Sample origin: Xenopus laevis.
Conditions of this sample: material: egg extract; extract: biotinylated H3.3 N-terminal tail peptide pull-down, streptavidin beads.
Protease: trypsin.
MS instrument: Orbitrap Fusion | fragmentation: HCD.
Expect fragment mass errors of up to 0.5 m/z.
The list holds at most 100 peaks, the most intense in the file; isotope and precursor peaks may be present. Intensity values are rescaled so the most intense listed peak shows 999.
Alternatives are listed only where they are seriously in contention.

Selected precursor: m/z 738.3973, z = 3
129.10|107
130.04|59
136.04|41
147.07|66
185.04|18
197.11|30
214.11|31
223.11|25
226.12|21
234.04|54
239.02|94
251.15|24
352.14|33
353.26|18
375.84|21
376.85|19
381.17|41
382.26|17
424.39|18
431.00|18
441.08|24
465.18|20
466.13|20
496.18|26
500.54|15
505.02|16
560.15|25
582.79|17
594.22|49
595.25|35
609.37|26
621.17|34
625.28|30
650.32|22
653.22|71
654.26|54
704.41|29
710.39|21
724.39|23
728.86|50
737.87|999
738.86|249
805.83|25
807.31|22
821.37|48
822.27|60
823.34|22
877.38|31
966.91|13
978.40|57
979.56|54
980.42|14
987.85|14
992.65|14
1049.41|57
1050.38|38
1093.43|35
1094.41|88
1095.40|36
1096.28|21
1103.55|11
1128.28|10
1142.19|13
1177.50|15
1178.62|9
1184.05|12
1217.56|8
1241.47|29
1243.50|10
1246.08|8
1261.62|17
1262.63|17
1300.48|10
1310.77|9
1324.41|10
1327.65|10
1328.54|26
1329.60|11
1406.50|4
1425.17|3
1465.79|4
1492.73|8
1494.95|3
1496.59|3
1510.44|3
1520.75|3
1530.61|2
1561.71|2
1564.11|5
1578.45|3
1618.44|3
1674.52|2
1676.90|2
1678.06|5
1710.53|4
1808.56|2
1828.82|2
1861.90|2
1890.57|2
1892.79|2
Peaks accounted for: 147.07: y1 +K, 594.22: y5, 877.38: y8 +ALV, 978.40: y9 +T, 1049.41: y10 +A, 1177.50: y11 +Q, 1492.73: y14 +PAF, 1676.90: y16 +PS, 1861.90: y18 +GK, 621.17: y18+++, 987.85: y19++ +I, 239.02: b2 +TH, 352.14: b3 +I, 582.79: b11++, 704.41: b14++ +ATA, 1520.75: b15 +L, 129.10: y1-H2O, 1561.71: y15-H2O, 1217.56: b12-H2O, 609.37: b12-H2O++, 381.17: a4, 1050.38: y10 M+1, 1178.62: y11 M+1
Assignment: THIGKPSPAFQATALVNGEFK
Estimated confidence: 0.99
Modified residues: none
Chemical formula: C101H157N27O29
Theoretical neutral mass: 2212.1641 Da
Error: +2.7 ppm
Explained intensity: 21%
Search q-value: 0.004